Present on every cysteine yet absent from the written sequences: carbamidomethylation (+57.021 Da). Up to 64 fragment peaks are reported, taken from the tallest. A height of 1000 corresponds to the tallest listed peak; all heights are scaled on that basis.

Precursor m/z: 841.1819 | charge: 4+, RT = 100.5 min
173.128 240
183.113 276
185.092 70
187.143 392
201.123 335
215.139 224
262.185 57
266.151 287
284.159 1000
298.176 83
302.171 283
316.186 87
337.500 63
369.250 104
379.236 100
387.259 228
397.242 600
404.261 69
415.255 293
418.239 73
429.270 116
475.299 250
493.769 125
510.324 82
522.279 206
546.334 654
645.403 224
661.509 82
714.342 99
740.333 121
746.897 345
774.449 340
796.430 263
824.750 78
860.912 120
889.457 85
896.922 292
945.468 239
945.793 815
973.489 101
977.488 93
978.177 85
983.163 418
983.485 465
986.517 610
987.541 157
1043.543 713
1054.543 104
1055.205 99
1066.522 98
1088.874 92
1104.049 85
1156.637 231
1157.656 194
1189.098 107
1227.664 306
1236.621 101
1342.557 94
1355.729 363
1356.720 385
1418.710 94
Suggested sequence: VTTIIGYGSPNKADTHDVHGAALGPDEVAATRK
Estimated confidence: 50%
Other candidates: VTTLIGYGSPNKADTHDVHGAALGPDEVAATRK [50%]
The sequence fits with Ile and with Leu.
Fragment ions (best match): 284.159 = b3-H2O, 1043.543 = y10, 546.334 = y5, 986.517 = y9, 397.242 = b4-H2O, 983.163 = y29^3, 187.143 = int TI-CO, 1355.729 = y14, 746.897 = y15^2, 774.449 = y7, 201.123 = b2, 1227.664 = y12, 415.255 = b4, 302.171 = b3, 183.113 = b2-H2O, 796.430 = y16^2, 475.299 = y4, 173.128 = a2, 945.468 = y28^3, 1156.637 = y11, 387.259 = a4, 645.403 = y6, 215.139 = int TI, 522.279 = y10^2, 493.769 = y9^2, 429.270 = int TTII, 1054.543 = y31^3, 316.186 = int TTI, 889.457 = y8, 298.176 = int TTI-H2O, 510.324 = b5-H2O, 185.092 = int SP, 404.261 = y3

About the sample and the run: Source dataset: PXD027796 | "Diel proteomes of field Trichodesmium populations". The sample: organism: Trichodesmium; material: colonies of mixed morphology; setting: open ocean surface, subtropical Atlantic; extract: SDS protein extract, tryptic digest. Protease used: trypsin. Spectrometer: Q Exactive HF.